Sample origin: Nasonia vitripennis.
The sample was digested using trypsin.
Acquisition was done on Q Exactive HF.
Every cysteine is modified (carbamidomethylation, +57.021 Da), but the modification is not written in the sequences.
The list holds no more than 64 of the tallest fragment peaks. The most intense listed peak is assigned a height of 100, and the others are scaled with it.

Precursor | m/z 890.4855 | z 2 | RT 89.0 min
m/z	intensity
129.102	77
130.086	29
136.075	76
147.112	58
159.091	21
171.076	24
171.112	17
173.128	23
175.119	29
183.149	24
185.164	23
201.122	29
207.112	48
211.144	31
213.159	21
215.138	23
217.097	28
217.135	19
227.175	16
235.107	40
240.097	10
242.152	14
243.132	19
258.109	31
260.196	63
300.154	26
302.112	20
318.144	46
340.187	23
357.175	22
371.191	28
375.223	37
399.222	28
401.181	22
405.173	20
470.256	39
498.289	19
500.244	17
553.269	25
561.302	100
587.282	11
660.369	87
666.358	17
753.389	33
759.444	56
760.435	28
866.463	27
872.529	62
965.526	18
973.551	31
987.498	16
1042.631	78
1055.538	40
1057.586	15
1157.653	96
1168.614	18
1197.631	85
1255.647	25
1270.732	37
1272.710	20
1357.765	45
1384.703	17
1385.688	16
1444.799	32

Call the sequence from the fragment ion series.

The 2+ precursor at m/z 890.4855 corresponds to a neutral mass of 1778.956 Da.

y series, reading in from the C-terminus, initial value water plus a proton (19.018):
y1 147.112: +128.094 = K
y2 260.196: +113.084 = L/I
y3 375.223: +115.027 = D
y4 561.302: +186.079 = W
y5 660.369: +99.067 = V
y6 759.444: +99.075 = V
y7 872.529: +113.085 = L/I
y9 1042.631: +170.102 = maybe A + V, or G + L/I; order not shown
y10 1157.653: +115.022 = D
y11 1270.732: +113.079 = L/I
y12 1357.765: +87.033 = S
y13 1444.799: +87.034 = S
The whole peptide (MH+) lies 335.16 above the last y ion, matching a gap of unknown composition

These steps get as far as {335.16}SSLD{170.102}LVVWDLK, leaving the gaps open. L stands for leucine or isoleucine, which have the same mass.

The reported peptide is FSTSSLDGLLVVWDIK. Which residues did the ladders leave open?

335.16: FST, 335.148 by calculation
170.102: GL, 170.106 by calculation
The peptide's calculated mass is 1778.945 Da.

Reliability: 90%
Peak annotations:
  561.302 y4
  1157.653 y10
  660.369 y5
  1042.631 y9
  129.102 y1-H2O
  260.196 y2
  872.529 y7
  147.112 y1
  759.444 y6
  207.112 a2
  318.144 b3-H2O
  1357.765 y12
  235.107 b2
  1270.732 y11
  375.223 y3
  1444.799 y13
  201.122 internal SL
  130.086 y1-NH3
  399.222 internal LDGL
  217.097 b2-H2O
  173.128 internal SL-CO
  185.164 internal LV-CO
  401.181 internal VWD
  213.159 internal LV
  159.091 W immonium
  405.173 b4-H2O
  302.112 internal WD
  171.112 internal GL
  227.175 internal LL
Likely interfering peptide: DAPLESIGELAEFYVK/2 at m/z 890.95, with y9 1055.538, y10 1168.614, y11 1255.647, y12 1384.703